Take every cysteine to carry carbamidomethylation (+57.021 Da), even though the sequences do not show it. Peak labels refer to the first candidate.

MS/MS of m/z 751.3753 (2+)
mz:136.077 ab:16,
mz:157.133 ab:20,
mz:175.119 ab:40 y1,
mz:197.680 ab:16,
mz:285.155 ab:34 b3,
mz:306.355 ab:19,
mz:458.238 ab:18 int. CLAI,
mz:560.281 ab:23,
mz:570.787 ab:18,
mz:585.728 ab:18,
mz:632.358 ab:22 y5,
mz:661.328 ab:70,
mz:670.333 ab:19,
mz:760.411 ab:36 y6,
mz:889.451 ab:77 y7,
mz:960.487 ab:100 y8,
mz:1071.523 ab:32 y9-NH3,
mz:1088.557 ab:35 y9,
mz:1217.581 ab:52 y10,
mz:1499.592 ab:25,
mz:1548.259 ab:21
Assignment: VGQEQAEQCLAIR, near certain, 99%
Modified residues: only the fixed ones
Chemical formula: C61H104N20O22S
Calculated mass: 1500.7355 Da
Precursor mass error: +0.4 ppm
Backbone bonds with an ion: 7 of 12
Precursor neutral mass: 1500.736 Da

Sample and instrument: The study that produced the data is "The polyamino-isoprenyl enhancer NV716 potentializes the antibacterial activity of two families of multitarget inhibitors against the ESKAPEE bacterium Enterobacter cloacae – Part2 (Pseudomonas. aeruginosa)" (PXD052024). Sample source (organism): Pseudomonas aeruginosa BWHPSA046. Proteins were digested with trypsin. Acquisition instrument: Q Exactive Plus. Fragment m/z values are singly charged equivalents where a charge could be assigned, and as recorded otherwise.